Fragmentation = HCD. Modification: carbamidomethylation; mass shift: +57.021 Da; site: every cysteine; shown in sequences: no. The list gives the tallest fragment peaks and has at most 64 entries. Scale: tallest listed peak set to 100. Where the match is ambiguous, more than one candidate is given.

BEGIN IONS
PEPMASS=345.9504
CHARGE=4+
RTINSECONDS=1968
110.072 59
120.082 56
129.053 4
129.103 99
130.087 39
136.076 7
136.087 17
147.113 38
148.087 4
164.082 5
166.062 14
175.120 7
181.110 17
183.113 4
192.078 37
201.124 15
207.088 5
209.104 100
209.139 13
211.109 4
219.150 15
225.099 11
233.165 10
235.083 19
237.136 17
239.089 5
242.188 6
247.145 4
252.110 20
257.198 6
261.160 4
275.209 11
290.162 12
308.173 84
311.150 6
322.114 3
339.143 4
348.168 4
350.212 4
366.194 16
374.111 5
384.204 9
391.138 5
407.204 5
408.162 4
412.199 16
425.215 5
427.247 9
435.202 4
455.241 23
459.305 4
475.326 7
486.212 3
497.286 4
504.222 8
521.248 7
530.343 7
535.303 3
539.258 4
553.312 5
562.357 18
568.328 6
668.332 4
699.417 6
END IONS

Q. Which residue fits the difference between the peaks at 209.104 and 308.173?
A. The gap amounts to 99.069; the matching residue is valine (V) at residue mass 99.068.

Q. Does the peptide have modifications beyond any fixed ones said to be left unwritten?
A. No, nothing to report.

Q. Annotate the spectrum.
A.
| m/z | ion |
|---|---|
| 147.113 | y1 |
| 275.209 | y2 |
| 475.326 | y4 |
| 562.357 | y5 |
| 699.417 | y6 |
| 350.212 | y6^2+ |
| 209.104 | b2 |
| 308.173 | b3 |
| 455.241 | b4 |
| 568.328 | b5 |
| 129.103 | y1-H2O |
| 130.087 | y1-NH3 |
| 257.198 | y2-H2O |
| 290.162 | b3-H2O |
| 181.110 | a2 |
| 427.247 | a4 |
| 183.113 | int(SL-H2O) |
| 201.124 | int(SL) |
| 207.088 | int(HS-H2O) |
| 209.139 | int(HV-CO) |
| 219.150 | int(VF-CO) |
| 225.099 | int(HS) |
| 233.165 | int(FL-CO) |
| 237.136 | int(HV) |
| 242.188 | int(LK) |
| 247.145 | int(VF) |
| 252.110 | int(NH) |
| 261.160 | int(FL) |
| 339.143 | int(NHS) |
| 384.204 | int(HVF) |
| 425.215 | int(HSSL) |
| 497.286 | int(HVFL) |
| 110.072 | imm. H |
| 120.082 | imm. F |

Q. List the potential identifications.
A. AHVFLNHSSLKK (99%)

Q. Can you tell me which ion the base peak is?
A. The m/z 209.104 peak is b2, meaning the first 2 residues (AH), charge 1+.

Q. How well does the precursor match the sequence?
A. Theory gives m/z 345.9491; the error is then +3.7 ppm.

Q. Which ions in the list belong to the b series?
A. b2, b3, b4 and b5.